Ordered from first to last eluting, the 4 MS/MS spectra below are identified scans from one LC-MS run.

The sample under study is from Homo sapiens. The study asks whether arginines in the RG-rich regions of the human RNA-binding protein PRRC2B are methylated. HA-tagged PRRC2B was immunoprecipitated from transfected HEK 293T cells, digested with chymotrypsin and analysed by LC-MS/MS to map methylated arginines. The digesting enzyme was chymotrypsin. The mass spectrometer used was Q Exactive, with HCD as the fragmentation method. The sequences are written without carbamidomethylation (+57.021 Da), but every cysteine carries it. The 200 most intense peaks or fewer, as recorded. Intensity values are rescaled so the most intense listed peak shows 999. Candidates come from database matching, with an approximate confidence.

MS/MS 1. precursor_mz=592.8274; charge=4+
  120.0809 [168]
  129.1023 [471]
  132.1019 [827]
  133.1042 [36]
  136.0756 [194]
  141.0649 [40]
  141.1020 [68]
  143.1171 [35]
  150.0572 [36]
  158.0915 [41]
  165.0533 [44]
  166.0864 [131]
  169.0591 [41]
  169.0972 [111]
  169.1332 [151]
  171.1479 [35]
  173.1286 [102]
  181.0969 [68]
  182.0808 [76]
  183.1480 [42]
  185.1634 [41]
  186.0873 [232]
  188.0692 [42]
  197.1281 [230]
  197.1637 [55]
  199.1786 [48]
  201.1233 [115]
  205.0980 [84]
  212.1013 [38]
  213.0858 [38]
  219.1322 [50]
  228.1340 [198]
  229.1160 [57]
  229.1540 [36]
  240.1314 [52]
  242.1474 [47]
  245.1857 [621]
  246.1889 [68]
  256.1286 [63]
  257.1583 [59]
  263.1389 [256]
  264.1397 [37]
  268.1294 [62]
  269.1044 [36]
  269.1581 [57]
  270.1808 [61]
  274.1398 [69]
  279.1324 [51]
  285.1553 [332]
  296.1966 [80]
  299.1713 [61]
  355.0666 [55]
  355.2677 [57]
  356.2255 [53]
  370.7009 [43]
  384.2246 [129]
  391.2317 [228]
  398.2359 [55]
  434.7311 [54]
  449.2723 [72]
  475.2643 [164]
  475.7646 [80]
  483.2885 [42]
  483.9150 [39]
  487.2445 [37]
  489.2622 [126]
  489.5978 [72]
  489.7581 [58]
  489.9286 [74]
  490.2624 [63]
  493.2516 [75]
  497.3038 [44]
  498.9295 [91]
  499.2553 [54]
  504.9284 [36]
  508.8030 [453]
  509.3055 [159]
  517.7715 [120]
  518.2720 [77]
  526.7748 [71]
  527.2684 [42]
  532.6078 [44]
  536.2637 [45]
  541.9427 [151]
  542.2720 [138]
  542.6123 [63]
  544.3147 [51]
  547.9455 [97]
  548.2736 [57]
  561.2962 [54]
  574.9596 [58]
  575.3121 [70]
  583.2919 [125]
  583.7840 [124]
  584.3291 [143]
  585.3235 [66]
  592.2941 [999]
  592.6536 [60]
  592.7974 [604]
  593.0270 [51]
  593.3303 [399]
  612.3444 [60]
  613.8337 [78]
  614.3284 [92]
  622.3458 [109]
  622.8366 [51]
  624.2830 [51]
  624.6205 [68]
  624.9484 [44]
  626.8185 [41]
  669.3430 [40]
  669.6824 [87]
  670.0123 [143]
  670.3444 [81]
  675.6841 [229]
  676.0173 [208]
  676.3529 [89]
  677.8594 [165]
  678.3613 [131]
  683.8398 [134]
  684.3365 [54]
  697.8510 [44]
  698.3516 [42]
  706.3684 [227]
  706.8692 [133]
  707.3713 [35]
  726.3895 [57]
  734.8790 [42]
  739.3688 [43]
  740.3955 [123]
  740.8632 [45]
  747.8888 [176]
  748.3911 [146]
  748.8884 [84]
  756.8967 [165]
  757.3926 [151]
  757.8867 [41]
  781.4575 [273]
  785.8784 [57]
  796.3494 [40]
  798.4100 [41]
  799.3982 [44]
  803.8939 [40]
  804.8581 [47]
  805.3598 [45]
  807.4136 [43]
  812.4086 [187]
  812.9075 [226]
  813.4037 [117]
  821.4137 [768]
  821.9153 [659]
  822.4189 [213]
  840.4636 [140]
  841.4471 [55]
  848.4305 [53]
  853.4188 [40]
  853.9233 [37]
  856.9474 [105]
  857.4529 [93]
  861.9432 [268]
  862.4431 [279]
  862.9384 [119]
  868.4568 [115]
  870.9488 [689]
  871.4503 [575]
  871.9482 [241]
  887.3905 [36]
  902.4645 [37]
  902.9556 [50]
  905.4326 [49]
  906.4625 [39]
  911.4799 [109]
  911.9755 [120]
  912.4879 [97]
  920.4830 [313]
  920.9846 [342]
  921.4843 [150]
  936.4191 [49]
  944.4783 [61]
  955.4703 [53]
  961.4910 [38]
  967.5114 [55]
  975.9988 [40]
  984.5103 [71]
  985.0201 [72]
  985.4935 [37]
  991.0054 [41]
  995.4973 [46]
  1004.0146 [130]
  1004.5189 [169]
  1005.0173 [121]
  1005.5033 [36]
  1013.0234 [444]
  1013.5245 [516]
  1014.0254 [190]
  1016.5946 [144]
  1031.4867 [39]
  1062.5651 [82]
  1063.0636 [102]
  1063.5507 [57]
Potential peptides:
  KIIKHYQEEGQGTEVVQGVLL, confident
Modified residues: none
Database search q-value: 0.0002
Protein match: Eukaryotic translation initiation factor 3 subunit H (EIF3H, O15372)
Protein positions: 48-68
Peak labels:
132.10: y1
245.19: y2
355.27: b3
585.32: b9(2+)
613.83: b10(2+)
677.86: b11(2+)
706.37: b12(2+)
756.90: b13(2+)
504.93: b13(3+)
821.41: b14(2+)
547.95: b14(3+)
870.95: b15(2+)
920.48: b16(2+)
984.51: b17(2+)
1013.02: b18(2+)
675.68: b18(3+)
1062.57: b19(2+)
169.13: b3-18(2+)
669.34: b11-17(2+)
697.85: b12-17(2+)
747.89: b13-18(2+)
812.41: b14-18(2+)
812.91: b14-17(2+)
861.94: b15-18(2+)
911.48: b16-18(2+)
976.00: b17-17(2+)
1004.01: b18-18(2+)
158.09: internal-GQ-28
186.09: internal-GQ
201.12: internal-EV-28
228.13: internal-VQ
229.12: internal-EV
270.18: internal-GVL
285.16: internal-VQG
384.22: internal-VVQG
136.08: immonium Y
133.10: y1 isotope
246.19: y2 isotope
676.02: b18(3+) isotope
676.35: b18(3+) 2nd isotope
678.36: b11(2+) isotope
698.35: b12-17(2+) isotope
706.87: b12(2+) isotope
707.37: b12(2+) 2nd isotope
748.39: b13-18(2+) isotope
748.89: b13-18(2+) 2nd isotope
757.39: b13(2+) isotope
813.40: b14-17(2+) isotope
821.92: b14(2+) isotope
822.42: b14(2+) 2nd isotope
862.44: b15-18(2+) isotope
862.94: b15-18(2+) 2nd isotope
871.45: b15(2+) isotope
871.95: b15(2+) 2nd isotope
911.98: b16-18(2+) isotope
920.98: b16(2+) isotope
921.48: b16(2+) 2nd isotope
985.02: b17(2+) isotope
1004.52: b18-18(2+) isotope
1005.02: b18-18(2+) 2nd isotope
1013.52: b18(2+) isotope
1014.03: b18(2+) 2nd isotope
1063.06: b19(2+) isotope

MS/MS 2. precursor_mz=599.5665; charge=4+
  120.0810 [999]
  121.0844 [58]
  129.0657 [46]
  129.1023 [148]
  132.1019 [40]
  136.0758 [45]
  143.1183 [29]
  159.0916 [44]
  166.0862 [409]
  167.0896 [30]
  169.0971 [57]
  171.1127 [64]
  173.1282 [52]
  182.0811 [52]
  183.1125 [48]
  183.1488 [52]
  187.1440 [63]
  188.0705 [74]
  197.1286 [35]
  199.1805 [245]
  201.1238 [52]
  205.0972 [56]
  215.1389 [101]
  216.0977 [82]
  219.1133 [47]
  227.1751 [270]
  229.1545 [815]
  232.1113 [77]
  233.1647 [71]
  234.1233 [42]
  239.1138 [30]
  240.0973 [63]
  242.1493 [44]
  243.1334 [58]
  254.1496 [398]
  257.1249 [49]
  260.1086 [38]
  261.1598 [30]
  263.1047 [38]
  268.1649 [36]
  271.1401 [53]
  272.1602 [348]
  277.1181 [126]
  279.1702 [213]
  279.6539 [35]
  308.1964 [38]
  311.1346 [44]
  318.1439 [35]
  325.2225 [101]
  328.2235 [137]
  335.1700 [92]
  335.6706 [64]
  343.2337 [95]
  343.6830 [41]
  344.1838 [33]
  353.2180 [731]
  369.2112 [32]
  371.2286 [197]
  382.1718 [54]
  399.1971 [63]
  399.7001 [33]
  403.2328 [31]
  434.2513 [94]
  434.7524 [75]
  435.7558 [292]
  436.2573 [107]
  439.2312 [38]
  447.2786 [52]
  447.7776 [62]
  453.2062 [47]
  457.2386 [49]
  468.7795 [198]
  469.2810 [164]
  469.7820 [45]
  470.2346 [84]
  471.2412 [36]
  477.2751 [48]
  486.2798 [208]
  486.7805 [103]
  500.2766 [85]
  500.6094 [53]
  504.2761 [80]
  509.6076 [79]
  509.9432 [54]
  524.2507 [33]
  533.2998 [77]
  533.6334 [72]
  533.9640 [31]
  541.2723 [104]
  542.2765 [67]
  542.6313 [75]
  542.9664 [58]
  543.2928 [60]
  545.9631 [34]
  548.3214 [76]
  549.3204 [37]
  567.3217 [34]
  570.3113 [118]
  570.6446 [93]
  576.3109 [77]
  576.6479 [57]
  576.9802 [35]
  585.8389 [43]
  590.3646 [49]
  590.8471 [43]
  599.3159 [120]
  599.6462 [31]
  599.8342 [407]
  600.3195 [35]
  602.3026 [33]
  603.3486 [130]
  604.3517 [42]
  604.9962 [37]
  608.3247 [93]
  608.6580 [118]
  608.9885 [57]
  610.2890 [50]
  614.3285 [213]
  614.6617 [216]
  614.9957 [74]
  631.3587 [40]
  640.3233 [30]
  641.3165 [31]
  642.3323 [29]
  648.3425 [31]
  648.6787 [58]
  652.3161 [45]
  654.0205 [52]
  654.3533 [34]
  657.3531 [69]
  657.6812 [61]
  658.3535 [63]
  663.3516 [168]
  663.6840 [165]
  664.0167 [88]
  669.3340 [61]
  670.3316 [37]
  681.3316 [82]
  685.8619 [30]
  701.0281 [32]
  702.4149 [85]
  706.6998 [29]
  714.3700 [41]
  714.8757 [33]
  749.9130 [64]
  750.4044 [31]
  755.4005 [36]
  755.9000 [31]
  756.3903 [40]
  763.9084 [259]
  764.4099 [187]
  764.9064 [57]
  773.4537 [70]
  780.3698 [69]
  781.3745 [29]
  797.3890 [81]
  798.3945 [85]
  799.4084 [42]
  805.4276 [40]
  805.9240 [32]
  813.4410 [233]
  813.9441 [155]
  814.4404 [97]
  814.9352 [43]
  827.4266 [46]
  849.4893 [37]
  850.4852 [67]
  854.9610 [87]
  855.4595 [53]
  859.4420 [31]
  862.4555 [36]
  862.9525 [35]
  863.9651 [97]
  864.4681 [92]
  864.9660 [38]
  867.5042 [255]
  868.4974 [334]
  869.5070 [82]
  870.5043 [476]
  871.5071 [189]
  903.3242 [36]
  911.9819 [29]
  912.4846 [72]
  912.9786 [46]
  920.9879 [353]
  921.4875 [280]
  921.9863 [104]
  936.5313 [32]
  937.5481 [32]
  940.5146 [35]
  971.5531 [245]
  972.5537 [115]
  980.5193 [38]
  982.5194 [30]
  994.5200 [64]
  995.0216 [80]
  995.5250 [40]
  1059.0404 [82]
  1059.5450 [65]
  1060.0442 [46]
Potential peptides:
  CVKVDRTPKGTQGVVTNFEIF, probable
Modified residues: only the fixed ones
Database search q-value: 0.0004
Protein match: Eukaryotic translation initiation factor 3 subunit B (EIF3B, P55884)
Protein positions: 527-547
Peak labels:
166.09: y1
279.17: y2
260.11: b2
602.30: b5
859.44: b7
685.86: b12(2+)
714.37: b13(2+)
763.91: b14(2+)
509.61: b14(3+)
813.44: b15(2+)
542.63: b15(3+)
863.97: b16(2+)
576.31: b16(3+)
920.99: b17(2+)
614.33: b17(3+)
994.52: b18(2+)
663.35: b18(3+)
1059.04: b19(2+)
261.16: y2-18
755.40: b14-17(2+)
854.96: b16-18(2+)
911.98: b17-18(2+)
232.11: a2
470.23: internal-DRTP
120.08: immonium F
121.08: immonium F isotope
167.09: y1 isotope
471.24: internal-DRTP isotope
509.94: b14(3+) isotope
542.97: b15(3+) isotope
576.65: b16(3+) isotope
576.98: b16(3+) 2nd isotope
614.66: b17(3+) isotope
615.00: b17(3+) 2nd isotope
663.68: b18(3+) isotope
664.02: b18(3+) 2nd isotope
714.88: b13(2+) isotope
755.90: b14-17(2+) isotope
764.41: b14(2+) isotope
764.91: b14(2+) 2nd isotope
813.94: b15(2+) isotope
814.44: b15(2+) 2nd isotope
814.94: b15(2+) 3rd isotope
855.46: b16-18(2+) isotope
864.47: b16(2+) isotope
864.97: b16(2+) 2nd isotope
921.49: b17(2+) isotope
921.99: b17(2+) 2nd isotope
995.02: b18(2+) isotope
995.53: b18(2+) 2nd isotope
1059.55: b19(2+) isotope
1060.04: b19(2+) 2nd isotope

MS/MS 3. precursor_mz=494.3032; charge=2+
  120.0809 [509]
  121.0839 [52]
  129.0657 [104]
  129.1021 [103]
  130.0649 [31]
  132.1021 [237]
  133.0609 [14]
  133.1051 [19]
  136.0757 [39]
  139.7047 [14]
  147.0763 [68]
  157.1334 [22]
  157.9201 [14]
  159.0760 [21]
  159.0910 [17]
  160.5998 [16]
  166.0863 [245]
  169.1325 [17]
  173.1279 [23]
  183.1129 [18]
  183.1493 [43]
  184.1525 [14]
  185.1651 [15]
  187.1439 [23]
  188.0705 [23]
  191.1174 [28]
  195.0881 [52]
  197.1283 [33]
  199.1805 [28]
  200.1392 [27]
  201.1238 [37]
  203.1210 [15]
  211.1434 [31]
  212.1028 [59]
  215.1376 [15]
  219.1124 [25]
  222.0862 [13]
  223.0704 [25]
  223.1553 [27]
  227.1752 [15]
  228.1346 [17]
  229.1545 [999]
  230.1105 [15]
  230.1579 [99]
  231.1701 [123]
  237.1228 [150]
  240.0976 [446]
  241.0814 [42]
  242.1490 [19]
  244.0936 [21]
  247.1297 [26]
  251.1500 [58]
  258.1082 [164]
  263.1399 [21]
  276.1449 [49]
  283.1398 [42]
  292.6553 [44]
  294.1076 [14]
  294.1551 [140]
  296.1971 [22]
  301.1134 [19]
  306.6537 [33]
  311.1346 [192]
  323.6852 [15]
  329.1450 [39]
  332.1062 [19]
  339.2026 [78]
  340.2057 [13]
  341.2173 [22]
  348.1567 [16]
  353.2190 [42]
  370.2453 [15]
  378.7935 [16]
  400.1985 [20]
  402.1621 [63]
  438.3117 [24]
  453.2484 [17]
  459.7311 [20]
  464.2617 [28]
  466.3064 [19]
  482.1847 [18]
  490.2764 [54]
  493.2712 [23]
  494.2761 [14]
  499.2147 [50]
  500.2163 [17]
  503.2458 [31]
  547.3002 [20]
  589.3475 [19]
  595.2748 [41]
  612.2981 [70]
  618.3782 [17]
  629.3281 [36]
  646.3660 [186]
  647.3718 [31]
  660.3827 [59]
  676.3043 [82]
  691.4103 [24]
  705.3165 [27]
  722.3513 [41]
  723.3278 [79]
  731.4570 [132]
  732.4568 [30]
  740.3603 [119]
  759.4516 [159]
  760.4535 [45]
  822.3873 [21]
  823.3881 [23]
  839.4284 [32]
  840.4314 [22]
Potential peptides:
  HGVPVVGIPL, confident
Modified residues: none
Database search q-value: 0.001
Protein match: 2-hydroxyacylsphingosine 1-beta-galactosyltransferase (UGT8, Q16880)
Protein positions: 370-379
Peak labels:
132.10: y1
229.15: y2
195.09: b2
294.16: b3
490.28: b5
589.35: b6
646.37: b7
323.69: b7(2+)
759.45: b8
211.14: y2-18
276.14: b3-18
731.46: a8
296.20: internal-VPV
353.22: internal-GVPV
133.11: y1 isotope
230.16: y2 isotope
647.37: b7 isotope
732.46: a8 isotope
760.45: b8 isotope

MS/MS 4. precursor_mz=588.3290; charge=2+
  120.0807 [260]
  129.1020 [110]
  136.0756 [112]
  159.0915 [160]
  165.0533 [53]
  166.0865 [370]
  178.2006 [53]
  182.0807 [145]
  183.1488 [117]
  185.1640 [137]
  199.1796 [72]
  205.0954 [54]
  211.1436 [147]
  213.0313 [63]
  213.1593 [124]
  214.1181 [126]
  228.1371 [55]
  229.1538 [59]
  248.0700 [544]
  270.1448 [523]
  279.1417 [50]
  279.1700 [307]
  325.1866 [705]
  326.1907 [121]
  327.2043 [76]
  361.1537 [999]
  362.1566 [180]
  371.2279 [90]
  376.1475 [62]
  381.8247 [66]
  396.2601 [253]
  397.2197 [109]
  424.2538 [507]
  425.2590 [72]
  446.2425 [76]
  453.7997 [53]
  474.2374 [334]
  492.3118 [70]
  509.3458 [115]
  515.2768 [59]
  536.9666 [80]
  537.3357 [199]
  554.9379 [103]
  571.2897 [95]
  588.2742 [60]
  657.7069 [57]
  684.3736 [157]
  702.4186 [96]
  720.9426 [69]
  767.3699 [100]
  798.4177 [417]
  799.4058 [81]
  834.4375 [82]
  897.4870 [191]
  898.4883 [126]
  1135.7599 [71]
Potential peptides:
  SCLIPLNVLF, confident
Modified residues: only the fixed ones
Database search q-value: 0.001
Protein match: AP-2 complex subunit beta (AP2B1, P63010)
Protein positions: 817-826
Peak labels:
166.09: y1
279.17: y2
702.42: y6
248.07: b2
361.15: b3
474.24: b4
571.29: b5
684.37: b6
798.42: b7
897.49: b8
446.24: a4
183.15: internal-IP-28
185.16: internal-VL-28
211.14: internal-IP
213.16: internal-VL
214.12: internal-NV
325.19: internal-PLN
327.20: internal-LNV
424.25: internal-PLNV
537.34: internal-PLNVL
120.08: immonium F
326.19: internal-PLN isotope
362.16: b3 isotope
425.26: internal-PLNV isotope
898.49: b8 isotope